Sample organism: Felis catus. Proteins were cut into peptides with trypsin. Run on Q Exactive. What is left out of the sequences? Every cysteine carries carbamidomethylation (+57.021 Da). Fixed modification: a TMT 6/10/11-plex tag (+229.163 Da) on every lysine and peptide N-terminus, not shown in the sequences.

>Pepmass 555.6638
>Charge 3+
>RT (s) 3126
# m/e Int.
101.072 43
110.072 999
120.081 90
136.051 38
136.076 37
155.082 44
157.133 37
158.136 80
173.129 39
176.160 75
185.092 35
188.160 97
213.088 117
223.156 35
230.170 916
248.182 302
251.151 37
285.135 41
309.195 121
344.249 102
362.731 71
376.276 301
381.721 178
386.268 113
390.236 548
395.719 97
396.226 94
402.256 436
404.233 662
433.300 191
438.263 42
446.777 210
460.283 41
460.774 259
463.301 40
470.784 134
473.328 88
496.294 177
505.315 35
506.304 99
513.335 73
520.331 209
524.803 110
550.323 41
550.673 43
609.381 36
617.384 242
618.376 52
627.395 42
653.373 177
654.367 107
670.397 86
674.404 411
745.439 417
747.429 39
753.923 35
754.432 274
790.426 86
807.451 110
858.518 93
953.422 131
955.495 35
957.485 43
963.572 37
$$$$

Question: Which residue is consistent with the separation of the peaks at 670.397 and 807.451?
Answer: Observed 137.054, residue mass 137.059, matched to histidine (H).

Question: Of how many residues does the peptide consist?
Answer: 11 amino acid residues.

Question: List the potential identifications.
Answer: RHFHLAGPSGK
Estimated probability: 0.99

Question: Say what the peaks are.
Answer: 110.072 = H immonium | 230.170 = cleaved tag | 404.233 = b4++ | 745.439 = y6 | 674.404 = y5 | 376.276 = y1 | 460.774 = b5++ | 617.384 = y4 | 520.331 = y3 | 433.300 = y2 | 653.373 = b3-NH3 | 496.294 = b6++ | 309.195 = y4++ | 386.268 = b1 | 807.451 = b4 | 524.803 = b7++ | 506.304 = b2-NH3 | 395.719 = b4-NH3++ | 858.518 = y7 | 120.081 = F immonium | 670.397 = b3 | 790.426 = b4-NH3 | 155.082 = internal-GP | 285.135 = internal-HF | 251.151 = internal-HL | 505.315 = b2-H2O | 185.092 = internal-PS | 223.156 = internal-HL-CO

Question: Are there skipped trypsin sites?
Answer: 1, located after R1.